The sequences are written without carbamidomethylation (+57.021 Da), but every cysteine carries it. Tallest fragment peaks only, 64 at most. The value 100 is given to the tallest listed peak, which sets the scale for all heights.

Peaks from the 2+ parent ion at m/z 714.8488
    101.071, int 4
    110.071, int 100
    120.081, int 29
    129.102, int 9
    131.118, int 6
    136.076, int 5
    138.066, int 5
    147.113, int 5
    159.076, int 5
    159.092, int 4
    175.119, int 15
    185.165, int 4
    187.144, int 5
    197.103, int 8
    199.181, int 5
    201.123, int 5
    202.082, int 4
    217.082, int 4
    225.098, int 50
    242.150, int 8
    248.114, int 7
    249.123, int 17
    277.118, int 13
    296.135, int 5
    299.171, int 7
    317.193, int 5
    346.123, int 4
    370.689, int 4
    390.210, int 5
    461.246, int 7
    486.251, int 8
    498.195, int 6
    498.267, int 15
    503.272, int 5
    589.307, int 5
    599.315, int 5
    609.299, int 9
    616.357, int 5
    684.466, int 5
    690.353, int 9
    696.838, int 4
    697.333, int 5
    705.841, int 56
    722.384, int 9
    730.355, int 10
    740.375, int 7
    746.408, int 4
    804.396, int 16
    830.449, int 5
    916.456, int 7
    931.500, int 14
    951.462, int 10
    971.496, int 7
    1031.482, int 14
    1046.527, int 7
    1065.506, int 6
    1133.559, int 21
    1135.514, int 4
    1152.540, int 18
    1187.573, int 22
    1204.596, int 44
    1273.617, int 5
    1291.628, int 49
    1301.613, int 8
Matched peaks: 110.071 -> immonium H; 159.076 -> SA internal; 159.092 -> immonium W; 175.119 -> y1+; 197.103 -> a2+; 217.082 -> DT internal; 225.098 -> b2+; 296.135 -> b3+; 317.193 -> y3+; 486.251 -> y4-NH3+; 498.195 -> b5+; 503.272 -> y4+; 616.357 -> y5+; 705.841 -> parent-H2O++; 830.449 -> y7+; 931.500 -> y8+; 1046.527 -> y9+; 1133.559 -> y10+; 1187.573 -> y11-NH3+; 1204.596 -> y11+; 1273.617 -> y12-H2O+; 1291.628 -> y12+
Putative peptide: HSASDTDVLWAAR (near certain, 99%)
Modified residues: none | Backbone bonds with an ion: 10 of 12 | Protein match: Flavin-dependent thymidylate synthase (thyX, A0ABY3H2W4) | Taxon: Streptomyces albidoflavus | Neutral mass: 1427.683 Da | Order not fixed by the main ion series: D7-V8

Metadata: Digestion was done with trypsin. Mass spectrometer: Orbitrap Exploris 480. Fragmentation method: HCD.